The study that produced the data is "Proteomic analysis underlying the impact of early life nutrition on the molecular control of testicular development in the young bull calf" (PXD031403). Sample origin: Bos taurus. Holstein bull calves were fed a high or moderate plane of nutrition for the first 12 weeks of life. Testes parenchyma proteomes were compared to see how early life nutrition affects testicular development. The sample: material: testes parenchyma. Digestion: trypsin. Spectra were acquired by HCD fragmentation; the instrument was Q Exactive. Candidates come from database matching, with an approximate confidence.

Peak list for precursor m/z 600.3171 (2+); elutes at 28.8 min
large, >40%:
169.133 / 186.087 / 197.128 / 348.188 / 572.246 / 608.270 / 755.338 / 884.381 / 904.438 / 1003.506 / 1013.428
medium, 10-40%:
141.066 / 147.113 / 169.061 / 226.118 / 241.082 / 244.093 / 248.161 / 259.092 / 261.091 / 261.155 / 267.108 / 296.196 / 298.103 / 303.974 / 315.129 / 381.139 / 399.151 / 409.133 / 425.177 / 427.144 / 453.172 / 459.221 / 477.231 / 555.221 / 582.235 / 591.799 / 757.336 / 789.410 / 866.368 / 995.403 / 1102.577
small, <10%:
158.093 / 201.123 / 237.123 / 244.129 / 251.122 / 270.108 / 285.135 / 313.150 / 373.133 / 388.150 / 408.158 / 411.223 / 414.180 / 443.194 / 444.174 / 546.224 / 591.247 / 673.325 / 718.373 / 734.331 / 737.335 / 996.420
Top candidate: PVVDAQNEVTK
ID confidence: almost certain, 99%
PTMs: none
Error: +0.2 ppm
Bonds covered: 7 of 10
From protein: LRR binding FLII interacting protein 1 (LRRFIP1, A0A3Q1MHP5)
Taxon: Bos taurus
Neutral mass: 1198.620 Da
Residues the ladder does not order: Q6-V9
Peak annotations: y1 (147.113); a2 (169.133); b2 (197.128); y2 (248.161); b3 (296.196); internal-DAQ (315.129); b4 (411.223); parent-NH3++ (591.799); y6 (718.373); y7 (789.410); y8 (904.438); y9 (1003.506); y10 (1102.577)